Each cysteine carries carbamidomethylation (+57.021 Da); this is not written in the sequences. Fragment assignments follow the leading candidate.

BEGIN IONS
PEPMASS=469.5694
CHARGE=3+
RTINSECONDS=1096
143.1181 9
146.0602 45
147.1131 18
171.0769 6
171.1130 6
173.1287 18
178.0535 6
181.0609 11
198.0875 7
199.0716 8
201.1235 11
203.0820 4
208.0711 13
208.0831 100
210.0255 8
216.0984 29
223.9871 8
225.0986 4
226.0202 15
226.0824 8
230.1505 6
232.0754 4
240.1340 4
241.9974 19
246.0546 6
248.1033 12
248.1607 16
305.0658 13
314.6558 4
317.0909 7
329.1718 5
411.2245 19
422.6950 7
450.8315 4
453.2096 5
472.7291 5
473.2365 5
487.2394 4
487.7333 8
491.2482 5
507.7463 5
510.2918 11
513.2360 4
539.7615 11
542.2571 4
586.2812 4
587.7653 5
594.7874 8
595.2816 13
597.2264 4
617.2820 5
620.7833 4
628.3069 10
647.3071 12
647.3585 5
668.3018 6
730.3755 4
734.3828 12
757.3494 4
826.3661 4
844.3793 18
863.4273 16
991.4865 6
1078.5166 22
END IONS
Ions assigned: 147.1131 [y1 +K] | 248.1607 [y2 +T] | 411.2245 [y3 +Y] | 510.2918 [y4 +V] | 734.3828 [y6 +SH] | 863.4273 [y7 +E] | 991.4865 [y8 +Q] | 1078.5166 [y9 +S] | 539.7615 [y9(2+)] | 647.3071 [y11(2+) +SQ] | 201.1235 [b2 +IS] | 230.1505 [y2-18] | 487.2394 [y8-18(2+)] | 487.7333 [y8-17(2+)] | 594.7874 [y10-18(2+)] | 595.2816 [y10-17(2+)] | 173.1287 [a2] | 453.2096 [int ESHV]
Sequences that fit:
  ISQSQESHVYTK (near certain)
Modified residues: none | Formula: C60H95N17O22 | Theoretical neutral mass: 1405.6838 Da | Mass error: +1.9 ppm | Bonds covered: 10 of 11 | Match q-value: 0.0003 | Protein match: Pregnancy zone protein (Pzp, Q61838) | Residues: 1148-1159 | Organism: Mus musculus | Peptide ends: one end was not made by the enzyme

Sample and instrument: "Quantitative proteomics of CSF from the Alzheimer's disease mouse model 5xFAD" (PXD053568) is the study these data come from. Sample source (organism): Mus musculus. Experimental condition: material: cerebrospinal fluid. The protein sample was treated with trypsin for digestion. The peptide ions were fragmented by HCD; the mass spectrometer was Q Exactive HF.